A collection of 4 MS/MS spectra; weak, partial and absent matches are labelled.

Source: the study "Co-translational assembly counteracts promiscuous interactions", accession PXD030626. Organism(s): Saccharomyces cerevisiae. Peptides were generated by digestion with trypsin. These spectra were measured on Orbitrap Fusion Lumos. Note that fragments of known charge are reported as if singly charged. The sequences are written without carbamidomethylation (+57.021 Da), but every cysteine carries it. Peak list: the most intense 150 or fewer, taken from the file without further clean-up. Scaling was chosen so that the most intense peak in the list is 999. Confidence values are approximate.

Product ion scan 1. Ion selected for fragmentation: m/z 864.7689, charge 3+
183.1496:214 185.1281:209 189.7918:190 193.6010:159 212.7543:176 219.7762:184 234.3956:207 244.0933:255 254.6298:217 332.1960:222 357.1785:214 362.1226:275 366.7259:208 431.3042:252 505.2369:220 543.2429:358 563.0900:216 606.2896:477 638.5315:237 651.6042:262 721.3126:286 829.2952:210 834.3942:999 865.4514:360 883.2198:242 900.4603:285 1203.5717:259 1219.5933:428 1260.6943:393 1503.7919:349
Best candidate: AIDNEPLFFINVANTVLDTTNDR, highly likely
Calculated mass: 2591.2867 Da; Mass error: -0.7 ppm; Backbone bonds with an ion: 8 of 22; Source protein: ARF3-interacting protein 1 (AFI1, Q99222)
Fragment assignments: b2 (185.1281), y4 (505.2369), b5 (543.2429), y5 (606.2896), y6 (721.3126), y7 (834.3942), b8 (900.4603), y11 (1219.5933)

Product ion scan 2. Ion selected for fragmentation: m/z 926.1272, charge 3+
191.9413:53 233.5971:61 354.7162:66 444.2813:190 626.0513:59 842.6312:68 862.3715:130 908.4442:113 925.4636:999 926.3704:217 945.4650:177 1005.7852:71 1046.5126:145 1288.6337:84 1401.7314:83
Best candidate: DDPTGLQMLYQLLELTSNGNEPSIK, about even
Fragment assignments: y4 (444.2813), y9 (945.4650), y10 (1046.5126), y12 (1288.6337), y13 (1401.7314)

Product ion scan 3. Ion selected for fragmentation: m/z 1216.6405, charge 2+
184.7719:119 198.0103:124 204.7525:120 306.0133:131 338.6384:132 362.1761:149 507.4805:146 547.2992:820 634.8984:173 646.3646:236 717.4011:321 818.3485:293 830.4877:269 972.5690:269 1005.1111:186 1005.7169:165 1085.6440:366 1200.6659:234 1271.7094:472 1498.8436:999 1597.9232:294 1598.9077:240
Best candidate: QGTWTNFVNLADLAALAVPAGFR, highly likely
Calculated mass: 2431.2648 Da; Mass error: +0.7 ppm; Backbone bonds with an ion: 10 of 22; Source protein: Urea amidolyase (DUR1,2, P32528)
Fragment assignments: y3-NH3 (362.1761), y5 (547.2992), y6 (646.3646), y7 (717.4011), b7-NH3 (818.3485), y8 (830.4877), y10 (972.5690), y11 (1085.6440), y12 (1200.6659), y13 (1271.7094), y15 (1498.8436), y16 (1597.9232)

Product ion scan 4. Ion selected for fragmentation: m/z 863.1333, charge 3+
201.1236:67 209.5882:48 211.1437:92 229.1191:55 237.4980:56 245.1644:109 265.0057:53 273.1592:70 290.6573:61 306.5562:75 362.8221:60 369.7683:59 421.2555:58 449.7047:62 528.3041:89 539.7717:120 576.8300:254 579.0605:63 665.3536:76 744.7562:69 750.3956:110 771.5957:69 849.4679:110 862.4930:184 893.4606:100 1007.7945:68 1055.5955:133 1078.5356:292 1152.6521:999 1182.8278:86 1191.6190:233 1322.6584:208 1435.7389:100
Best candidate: LAHISPMVNDLMIPPELIDDIIK, highly likely
Calculated mass: 2586.3801 Da; Mass error: -0.8 ppm; Backbone bonds with an ion: 7 of 22; Source protein: Vacuolar protein sorting-associated protein 52 (VPS52, P39904)
Fragment assignments: IS internal (201.1236), IP internal (211.1437), DL internal (229.1191), y9 2+ (528.3041), b10 2+ (539.7717), y10 2+ (576.8300), PPELID internal (665.3536), b7 (750.3956), b8 (849.4679), y9 (1055.5955), b10 (1078.5356), y10 (1152.6521), b11 (1191.6190), b12 (1322.6584), b13 (1435.7389)